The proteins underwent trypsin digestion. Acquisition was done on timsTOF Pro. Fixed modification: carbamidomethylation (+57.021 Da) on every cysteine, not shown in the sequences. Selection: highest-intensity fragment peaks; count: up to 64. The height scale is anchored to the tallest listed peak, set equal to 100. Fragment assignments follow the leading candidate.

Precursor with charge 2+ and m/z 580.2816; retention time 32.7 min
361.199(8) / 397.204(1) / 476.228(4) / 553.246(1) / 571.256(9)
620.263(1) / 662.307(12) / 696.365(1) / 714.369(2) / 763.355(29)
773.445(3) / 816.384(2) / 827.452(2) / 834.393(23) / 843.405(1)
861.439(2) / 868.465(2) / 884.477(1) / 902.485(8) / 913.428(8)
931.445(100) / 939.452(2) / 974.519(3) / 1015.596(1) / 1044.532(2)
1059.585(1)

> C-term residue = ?
R, arginine.

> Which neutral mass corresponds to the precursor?
1158.549 Da, obtained as 2 × (m/z − 1.00728).

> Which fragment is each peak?
  361.20 y2 +WR
  476.23 y3 +D
  662.31 y4 +W
  763.36 y5 +T
  834.39 y6 +A
  931.45 y7 +P
  1044.53 y8 +L
  816.38 y6-H2O
  913.43 y7-H2O
  571.26 PATWD internal

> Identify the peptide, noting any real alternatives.
DLPATWDWR
Posterior probability: 99%

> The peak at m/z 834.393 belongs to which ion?
Identity of m/z 834.393: y6 - the last 6 residues (ATWDWR), charge 1+.

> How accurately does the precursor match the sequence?
Computed m/z 580.2802, giving +2.4 ppm error.

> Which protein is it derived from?
Cathepsin cysteine protease (AM587_10005419, A0A0W8BVF0), residues 132 to 140; the same sequence is also encoded elsewhere (other genes: 2).